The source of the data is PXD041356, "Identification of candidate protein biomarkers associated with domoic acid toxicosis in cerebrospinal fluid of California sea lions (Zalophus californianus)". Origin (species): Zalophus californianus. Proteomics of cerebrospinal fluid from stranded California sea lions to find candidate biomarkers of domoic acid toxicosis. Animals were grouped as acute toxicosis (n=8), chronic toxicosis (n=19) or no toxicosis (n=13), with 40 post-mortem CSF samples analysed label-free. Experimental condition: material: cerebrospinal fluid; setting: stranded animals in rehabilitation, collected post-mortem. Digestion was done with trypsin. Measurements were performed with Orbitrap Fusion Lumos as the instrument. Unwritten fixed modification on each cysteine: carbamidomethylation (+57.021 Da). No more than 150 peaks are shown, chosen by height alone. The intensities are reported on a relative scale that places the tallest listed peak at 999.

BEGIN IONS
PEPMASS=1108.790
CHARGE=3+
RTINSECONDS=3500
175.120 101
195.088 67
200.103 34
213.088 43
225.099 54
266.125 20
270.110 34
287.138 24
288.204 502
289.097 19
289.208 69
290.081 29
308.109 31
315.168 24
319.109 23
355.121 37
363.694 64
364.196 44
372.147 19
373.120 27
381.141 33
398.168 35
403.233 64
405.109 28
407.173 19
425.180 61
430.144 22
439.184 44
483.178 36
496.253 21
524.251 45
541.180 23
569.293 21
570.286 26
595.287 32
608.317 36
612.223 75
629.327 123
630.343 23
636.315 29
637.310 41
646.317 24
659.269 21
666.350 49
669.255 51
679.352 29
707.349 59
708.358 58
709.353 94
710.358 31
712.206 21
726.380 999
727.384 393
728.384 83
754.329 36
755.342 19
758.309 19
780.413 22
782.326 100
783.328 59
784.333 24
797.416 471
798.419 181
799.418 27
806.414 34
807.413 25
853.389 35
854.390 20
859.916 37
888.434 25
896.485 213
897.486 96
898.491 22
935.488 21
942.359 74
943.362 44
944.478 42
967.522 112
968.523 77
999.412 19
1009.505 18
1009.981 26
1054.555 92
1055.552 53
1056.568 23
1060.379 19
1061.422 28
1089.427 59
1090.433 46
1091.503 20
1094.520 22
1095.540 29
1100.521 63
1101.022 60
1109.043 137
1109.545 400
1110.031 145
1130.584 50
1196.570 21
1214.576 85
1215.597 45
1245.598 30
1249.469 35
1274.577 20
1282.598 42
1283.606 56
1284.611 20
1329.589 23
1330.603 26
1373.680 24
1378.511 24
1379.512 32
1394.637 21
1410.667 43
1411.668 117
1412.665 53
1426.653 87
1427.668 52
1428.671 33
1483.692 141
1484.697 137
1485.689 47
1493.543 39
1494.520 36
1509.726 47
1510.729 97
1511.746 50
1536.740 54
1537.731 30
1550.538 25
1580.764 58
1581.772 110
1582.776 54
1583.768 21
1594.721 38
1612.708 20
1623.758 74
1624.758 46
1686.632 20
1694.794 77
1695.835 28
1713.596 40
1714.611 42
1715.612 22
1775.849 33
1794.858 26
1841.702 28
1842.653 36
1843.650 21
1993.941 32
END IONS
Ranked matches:
* GHCQEGLCFCEDGYQGPDCSAVAPPEDLR (very strong, 99%)
Monoisotopic mass: 3323.3376 Da
Intensity explained: 61%
Backbone bonds with an ion: 24 of 28
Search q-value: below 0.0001
Source protein: Tenascin-R (TNR, A0A6J2ET98)
Residues: 305-333
Measured neutral mass: 3323.348 Da
Residues the ladder does not order: G1-H2, G6-L7, P17-D18, P25-E26
What each peak is:
175.120 → y1
288.204 → y2
403.233 → y3
629.327 → y5
315.168 → y5++
726.380 → y6
363.694 → y6++
797.416 → y7
896.485 → y8
967.522 → y9
1054.555 → y10
1214.576 → y11
1426.653 → y13
1483.692 → y14
195.088 → b2
355.121 → b3
483.178 → b4
612.223 → b5
782.326 → b7
942.359 → b8
1089.427 → b9
1249.469 → b10
1378.511 → b11
1493.543 → b12
1550.538 → b13
1713.596 → b14
709.353 → y6-NH3
1196.570 → y11-H2O
1594.721 → y15-NH3
754.329 → a7
213.088 → internal PD
270.110 → internal GPD
289.097 → internal CQ
290.081 → internal CE
308.109 → internal CF
319.109 → internal CSA
373.120 → internal PDC
398.168 → internal QGPD
405.109 → internal CED
430.144 → internal GPDC
439.184 → internal PPED
289.208 → y2 isotope
364.196 → y6++ isotope
710.358 → y6-NH3 isotope
727.384 → y6 isotope
728.384 → y6 2nd isotope
783.328 → b7 isotope
784.333 → b7 2nd isotope
798.419 → y7 isotope
799.418 → y7 2nd isotope
897.486 → y8 isotope
898.491 → y8 2nd isotope
943.362 → b8 isotope
968.523 → y9 isotope
1055.552 → y10 isotope
1090.433 → b9 isotope
1379.512 → b11 isotope
1427.668 → y13 isotope
1428.671 → y13 2nd isotope
1484.697 → y14 isotope
1485.689 → y14 2nd isotope
1714.611 → b14 isotope
1715.612 → b14 2nd isotope
Looks chimeric with: HSAEVASYQDSVGQLENDLR, charge 2, m/z 1109.53; its peaks: b2 225.099, b4 425.180, b5 524.251, b6 595.287, y5 646.317, y8 944.478, y10 1130.584, y13 1536.740, y14 1623.758, y15 1694.794, y18 1993.941